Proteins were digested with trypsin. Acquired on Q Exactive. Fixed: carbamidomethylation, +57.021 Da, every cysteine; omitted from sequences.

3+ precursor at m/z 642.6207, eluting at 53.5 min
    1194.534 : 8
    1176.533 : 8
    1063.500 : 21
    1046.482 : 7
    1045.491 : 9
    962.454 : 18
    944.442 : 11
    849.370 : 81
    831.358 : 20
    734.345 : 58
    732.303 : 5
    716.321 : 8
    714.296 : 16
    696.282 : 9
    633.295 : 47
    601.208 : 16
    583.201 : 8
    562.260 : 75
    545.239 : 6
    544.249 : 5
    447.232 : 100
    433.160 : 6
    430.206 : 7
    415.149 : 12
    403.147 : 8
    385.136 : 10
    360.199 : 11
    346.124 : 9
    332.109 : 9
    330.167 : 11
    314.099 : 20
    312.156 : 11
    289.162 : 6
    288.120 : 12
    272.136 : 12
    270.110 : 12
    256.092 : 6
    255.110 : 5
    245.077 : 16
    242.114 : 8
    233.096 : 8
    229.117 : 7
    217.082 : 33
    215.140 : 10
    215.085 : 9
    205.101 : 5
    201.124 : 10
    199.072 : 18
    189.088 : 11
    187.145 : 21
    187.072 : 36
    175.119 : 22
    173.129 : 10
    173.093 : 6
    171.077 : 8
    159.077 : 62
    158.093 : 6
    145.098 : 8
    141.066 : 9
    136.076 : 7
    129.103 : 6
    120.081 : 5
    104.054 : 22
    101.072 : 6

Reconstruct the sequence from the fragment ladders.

Precursor m/z 642.6207, charge 3+, neutral mass 1924.840 Da.

y ions in order from the C-terminus, measured from water plus a proton (19.018):
y1 175.119: +156.101 = R
y2 289.162: +114.043 = N
y3 360.199: +71.037 = A
y4 447.232: +87.033 = S
y5 562.260: +115.028 = D
y6 633.295: +71.035 = A
y7 734.345: +101.050 = T
y8 849.370: +115.025 = D
y9 962.454: +113.084 = L/I
y10 1063.500: +101.046 = T
y11 1194.534: +131.034 = M
Mass difference, last y ion to MH+: 731.31 = a gap, not read here

Reading the b ions from the N-terminus, with a proton (1.007) as the start:
b(n) 187.072: +186.065 = a gap that fits W, or A + D, or E + G (order open)
b(n) 288.120: +101.048 = T
b(n) 403.147: +115.027 = D
b(n) 732.303: +329.156 = a gap, not read here

Partial sequence: (186.065 Da)TD(329.156 Da)MTLDTADSANR. Read L as L or I.

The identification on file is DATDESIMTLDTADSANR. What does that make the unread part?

Gap 186.065 -> DA (186.064)
Gap 329.156 -> ESI (329.159)
Its calculated mass is 1924.832 Da, and the precursor gives 1924.840.

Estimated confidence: 99%
Identified fragments: 175.12: y1+; 289.16: y2+; 360.20: y3+; 447.23: y4+; 562.26: y5+; 633.30: y6+; 734.35: y7+; 849.37: y8+; 962.45: y9+; 1063.50: y10+; 1194.53: y11+; 187.07: b2+; 288.12: b3+; 403.15: b4+; 732.30: b7+; 158.09: y1-NH3+; 272.14: y2-NH3+; 430.21: y4-NH3+; 544.25: y5-H2O+; 831.36: y8-H2O+; 944.44: y9-H2O+; 1045.49: y10-H2O+; 1046.48: y10-NH3+; 1176.53: y11-H2O+; 270.11: b3-H2O+; 385.14: b4-H2O+; 601.21: b6-H2O+; 714.30: b7-H2O+; 159.08: a2+; 145.10: internal AT-CO; 173.09: internal AT; 173.13: internal SI-CO; 187.15: internal TL-CO; 189.09: internal TD-CO; 199.07: internal TD-H2O; 201.12: internal SI; 205.10: internal MT-CO; 215.09: internal MT-H2O; 215.14: internal TL; 217.08: internal TD; 229.12: internal LD; 233.10: internal MT; 245.08: internal DE; 312.16: internal ESI-H2O; 314.10: internal DES-H2O; 330.17: internal ESI; 332.11: internal DES; 346.12: internal TDE; 433.16: internal TDES; 104.05: M immonium